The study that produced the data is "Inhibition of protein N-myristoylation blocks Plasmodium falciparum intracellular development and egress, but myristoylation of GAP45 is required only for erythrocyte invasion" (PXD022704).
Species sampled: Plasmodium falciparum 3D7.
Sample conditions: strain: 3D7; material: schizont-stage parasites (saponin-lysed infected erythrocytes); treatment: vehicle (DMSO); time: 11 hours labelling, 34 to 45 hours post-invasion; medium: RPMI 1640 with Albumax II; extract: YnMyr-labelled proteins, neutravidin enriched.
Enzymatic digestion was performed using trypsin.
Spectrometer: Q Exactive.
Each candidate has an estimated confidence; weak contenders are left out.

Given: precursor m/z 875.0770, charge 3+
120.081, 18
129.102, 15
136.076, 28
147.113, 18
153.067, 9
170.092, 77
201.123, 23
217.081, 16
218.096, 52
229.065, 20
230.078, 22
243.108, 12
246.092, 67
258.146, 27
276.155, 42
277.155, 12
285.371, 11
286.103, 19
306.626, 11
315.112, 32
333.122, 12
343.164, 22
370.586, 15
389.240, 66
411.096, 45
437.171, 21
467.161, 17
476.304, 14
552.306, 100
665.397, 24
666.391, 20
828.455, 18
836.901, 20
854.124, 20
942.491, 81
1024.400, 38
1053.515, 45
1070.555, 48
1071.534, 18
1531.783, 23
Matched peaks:
147.113: y1
276.155: y2
389.240: y3
552.306: y4
665.397: y5
828.455: y6
942.491: y7
1070.555: y8
246.092: b2
333.122: b3
1024.400: b9
129.102: y1-H2O
258.146: y2-H2O
1053.515: y8-NH3
229.065: b2-NH3
315.112: b3-H2O
218.096: a2
201.123: int(LS)
217.081: int(SE)
230.078: int(ND)
243.108: int(QN)
277.155: int(YL)
343.164: int(DIN)
437.171: int(SFSD)
120.081: imm. F
136.076: imm. Y
Best candidate: NMSFSDINDLSESIQNYLYLEK
Assignment confidence: 99%
Mods: none; Calculated mass: 2622.2159 Da; Precursor mass error: -2.6 ppm; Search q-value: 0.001; Species: Plasmodium falciparum; Neutral mass: 2622.209 Da; Order taken from the database: N1-M2, F4-D9, L10-I14